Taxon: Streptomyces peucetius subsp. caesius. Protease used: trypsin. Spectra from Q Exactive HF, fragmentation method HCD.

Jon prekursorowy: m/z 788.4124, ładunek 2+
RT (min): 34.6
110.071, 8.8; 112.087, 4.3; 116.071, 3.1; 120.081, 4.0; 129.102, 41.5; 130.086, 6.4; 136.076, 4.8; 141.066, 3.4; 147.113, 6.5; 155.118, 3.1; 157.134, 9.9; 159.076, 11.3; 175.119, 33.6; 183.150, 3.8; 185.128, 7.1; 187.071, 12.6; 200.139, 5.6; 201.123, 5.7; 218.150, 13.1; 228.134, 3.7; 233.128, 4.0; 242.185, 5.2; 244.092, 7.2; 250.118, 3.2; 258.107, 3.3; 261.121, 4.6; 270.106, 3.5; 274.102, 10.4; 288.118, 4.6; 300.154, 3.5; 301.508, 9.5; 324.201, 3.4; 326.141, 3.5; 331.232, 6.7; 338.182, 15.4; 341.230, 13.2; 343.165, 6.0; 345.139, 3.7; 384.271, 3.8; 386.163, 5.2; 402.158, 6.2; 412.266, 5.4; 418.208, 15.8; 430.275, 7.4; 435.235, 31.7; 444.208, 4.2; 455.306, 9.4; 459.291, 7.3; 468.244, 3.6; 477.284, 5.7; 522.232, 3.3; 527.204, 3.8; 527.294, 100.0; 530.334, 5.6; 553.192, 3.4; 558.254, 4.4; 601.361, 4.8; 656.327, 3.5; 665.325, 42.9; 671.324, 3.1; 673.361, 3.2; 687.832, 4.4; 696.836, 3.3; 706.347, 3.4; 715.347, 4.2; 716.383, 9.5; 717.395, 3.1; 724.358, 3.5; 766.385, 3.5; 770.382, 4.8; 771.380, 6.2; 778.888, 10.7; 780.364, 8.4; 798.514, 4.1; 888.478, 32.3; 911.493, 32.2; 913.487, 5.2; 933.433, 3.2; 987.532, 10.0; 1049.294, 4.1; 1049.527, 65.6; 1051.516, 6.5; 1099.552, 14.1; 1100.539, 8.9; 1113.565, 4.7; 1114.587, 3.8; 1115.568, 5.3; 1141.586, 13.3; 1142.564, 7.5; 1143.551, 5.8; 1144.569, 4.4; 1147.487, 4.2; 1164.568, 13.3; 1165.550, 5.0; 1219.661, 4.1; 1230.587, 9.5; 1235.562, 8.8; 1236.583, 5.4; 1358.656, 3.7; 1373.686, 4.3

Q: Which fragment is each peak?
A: 147.11 y(1) +K | 218.15 y(2) +A | 477.28 y(4) +MK | 1049.53 y(10) | 527.29 b(5) | 656.33 b(6) +E | 913.49 b(9) +SLG | 1099.55 b(11) +AD | 1230.59 b(12) +M | 1358.66 b(13) +K | 715.35 b(14)²⁺ +A | 129.10 y(1)-H2O | 130.09 y(1)-NH3 | 200.14 y(2)-H2O | 201.12 y(2)-NH3 | 326.14 b(3)-NH3 | 671.32 b(13)-NH3²⁺ | 706.35 b(14)-H2O²⁺ | 244.09 internal GAD | 270.11 internal AES-H2O | 288.12 internal AES | 300.15 internal ADL | 112.09 imm(R-NH3)

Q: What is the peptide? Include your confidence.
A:
1) RADLAESLGADMKAK, very high, 99%

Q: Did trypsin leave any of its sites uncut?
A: The count is 2, after R1 and K13.

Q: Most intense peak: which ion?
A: m/z 527.294 is assigned as b(5), that is, the first 5 residues (RADLA), charge 1+.

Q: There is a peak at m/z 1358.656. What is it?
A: The peak at m/z 1358.656 comes from b(13), that is, the first 13 residues (RADLAESLGADMK), charge 1+.

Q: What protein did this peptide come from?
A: ABC transporter substrate-binding protein (OGH68_12665, A0ABY6IHL3), residues 181 to 195.